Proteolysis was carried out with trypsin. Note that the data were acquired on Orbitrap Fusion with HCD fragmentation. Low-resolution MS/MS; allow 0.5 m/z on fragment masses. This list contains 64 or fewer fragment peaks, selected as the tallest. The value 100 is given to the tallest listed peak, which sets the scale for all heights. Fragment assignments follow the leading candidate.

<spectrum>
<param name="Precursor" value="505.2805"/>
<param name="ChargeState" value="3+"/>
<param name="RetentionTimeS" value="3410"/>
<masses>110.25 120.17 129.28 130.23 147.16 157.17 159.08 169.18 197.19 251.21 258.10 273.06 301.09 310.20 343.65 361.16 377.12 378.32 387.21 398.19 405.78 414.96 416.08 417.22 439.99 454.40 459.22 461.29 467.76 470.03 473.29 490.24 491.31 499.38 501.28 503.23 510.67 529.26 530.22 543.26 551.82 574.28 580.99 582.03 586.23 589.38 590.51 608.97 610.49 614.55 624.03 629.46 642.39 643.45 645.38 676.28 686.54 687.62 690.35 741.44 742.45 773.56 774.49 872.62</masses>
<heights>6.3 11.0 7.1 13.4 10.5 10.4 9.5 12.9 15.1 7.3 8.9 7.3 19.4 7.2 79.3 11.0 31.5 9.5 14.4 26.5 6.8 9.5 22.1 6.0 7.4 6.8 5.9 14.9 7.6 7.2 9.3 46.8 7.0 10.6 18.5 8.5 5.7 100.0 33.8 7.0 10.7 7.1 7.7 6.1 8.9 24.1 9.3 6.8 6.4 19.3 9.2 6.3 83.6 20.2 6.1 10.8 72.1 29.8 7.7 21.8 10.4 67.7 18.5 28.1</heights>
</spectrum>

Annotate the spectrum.
147.16 -> y1; 258.10 -> y2-H2O; 273.06 -> a2; 301.09 -> b2; 343.65 -> y6^2; 377.12 -> y3; 387.21 -> y7^2; 398.19 -> b3-H2O; 405.78 -> b7-H2O^2; 414.96 -> b7^2; 416.08 -> b3; 417.22 -> b3 isotope; 454.40 -> b8-H2O^2; 473.29 -> y4-NH3; 490.24 -> y4; 491.31 -> y4 isotope; 499.38 -> prec-H2O^3; 501.28 -> a4; 529.26 -> b4; 530.22 -> b4 isotope; 589.38 -> y5; 590.51 -> y5 isotope; 642.39 -> b5; 643.45 -> b5 isotope; 686.54 -> y6; 687.62 -> y6 isotope; 741.44 -> b6; 742.45 -> b6 isotope; 773.56 -> y7; 774.49 -> y7 isotope; 872.62 -> y8

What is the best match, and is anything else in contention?
HYDIIVSPVITEK
Confidence: 0.99

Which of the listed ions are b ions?
b2, b3, b4, b5, b6 and b7.

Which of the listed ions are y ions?
y1, y3, y4, y5, y6, y7 and y8.

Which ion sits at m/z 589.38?
m/z 589.38, ion y5, the last 5 residues (VITEK), charge 1+.

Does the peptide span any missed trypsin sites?
None were missed.